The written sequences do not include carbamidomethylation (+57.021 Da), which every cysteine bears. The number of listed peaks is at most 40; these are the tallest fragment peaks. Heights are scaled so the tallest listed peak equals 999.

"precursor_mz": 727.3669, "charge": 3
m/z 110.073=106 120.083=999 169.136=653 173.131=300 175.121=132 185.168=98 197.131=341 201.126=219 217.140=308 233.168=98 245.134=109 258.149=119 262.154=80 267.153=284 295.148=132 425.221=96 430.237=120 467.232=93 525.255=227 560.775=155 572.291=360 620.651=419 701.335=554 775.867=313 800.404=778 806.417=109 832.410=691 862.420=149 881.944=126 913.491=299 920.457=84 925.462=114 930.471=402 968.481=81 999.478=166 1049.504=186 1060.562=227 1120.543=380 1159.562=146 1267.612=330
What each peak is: 175.121 [y1+ +R] | 262.154 [y2+ +S] | 425.221 [y3+ +Y] | 572.291 [y4+ +F] | 701.335 [y5+ +E] | 800.404 [y6+ +V] | 913.491 [y7+ +I] | 1060.562 [y8+ +F] | 467.232 [b4+] | 806.417 [b7+ +PEI] | 920.457 [b8+ +N] | 1049.504 [b9+ +E] | 525.255 [b9++] | 1120.543 [b10+ +A] | 560.775 [b10++] | 1267.612 [b11+ +F] | 110.073 [imm. H] | 120.083 [imm. F]
Call: SELHPEINEAFIVEFYSR (0.90)
Protein match: Small ribosomal subunit protein uS4 (rpsD, A0A1D2KMZ7)
Protein positions: 183-200
Observed mass: 2179.079 Da

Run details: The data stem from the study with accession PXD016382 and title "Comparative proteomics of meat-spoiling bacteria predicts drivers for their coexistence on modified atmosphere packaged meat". Sample conditions: material: bacterial cells; medium: meat simulation medium; time: exponential growth phase. The digesting enzyme was trypsin. Which instrument and fragmentation? Q Exactive HF-X and HCD.